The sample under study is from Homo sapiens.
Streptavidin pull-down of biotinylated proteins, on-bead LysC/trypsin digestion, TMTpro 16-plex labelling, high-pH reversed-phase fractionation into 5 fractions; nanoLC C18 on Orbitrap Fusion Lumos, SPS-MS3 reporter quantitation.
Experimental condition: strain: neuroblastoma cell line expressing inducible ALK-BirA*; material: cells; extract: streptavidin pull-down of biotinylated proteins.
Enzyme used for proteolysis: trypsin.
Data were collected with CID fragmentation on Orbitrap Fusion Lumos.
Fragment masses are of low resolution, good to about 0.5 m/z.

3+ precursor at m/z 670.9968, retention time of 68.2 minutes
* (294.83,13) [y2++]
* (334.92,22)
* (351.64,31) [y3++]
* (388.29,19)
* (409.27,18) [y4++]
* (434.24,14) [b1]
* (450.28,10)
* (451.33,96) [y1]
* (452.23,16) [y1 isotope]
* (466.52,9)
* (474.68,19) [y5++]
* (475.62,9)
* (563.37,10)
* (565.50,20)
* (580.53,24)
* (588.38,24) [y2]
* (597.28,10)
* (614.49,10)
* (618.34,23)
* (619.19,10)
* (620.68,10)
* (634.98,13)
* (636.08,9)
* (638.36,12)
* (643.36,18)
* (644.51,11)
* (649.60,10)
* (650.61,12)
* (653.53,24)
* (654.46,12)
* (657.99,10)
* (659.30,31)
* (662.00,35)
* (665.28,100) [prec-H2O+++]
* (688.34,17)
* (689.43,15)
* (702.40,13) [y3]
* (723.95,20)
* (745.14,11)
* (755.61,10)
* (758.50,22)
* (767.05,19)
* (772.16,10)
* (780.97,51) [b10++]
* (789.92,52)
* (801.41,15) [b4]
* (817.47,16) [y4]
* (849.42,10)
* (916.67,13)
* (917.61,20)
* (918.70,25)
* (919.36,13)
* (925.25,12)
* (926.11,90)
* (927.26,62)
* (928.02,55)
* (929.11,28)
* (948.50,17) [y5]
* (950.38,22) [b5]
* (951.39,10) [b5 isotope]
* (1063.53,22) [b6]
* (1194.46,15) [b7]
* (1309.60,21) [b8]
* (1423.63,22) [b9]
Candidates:
* (tmtpro)-EYGFC(mmts)IMDNHK(tmtpro) 99%
PTMs: a TMTpro tag on the N-terminus, methylthio (MMTS) blocking on C5 and a TMTpro tag on K11 | Formula: C76[13C]14H137N17[15N]4O24S3 | Calculated monoisotopic mass: 2009.9659 Da | Error: +1.3 ppm | Share of listed intensity explained: 38% | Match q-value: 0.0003 | Protein: DNA topoisomerase 1 (TOP1, P11387)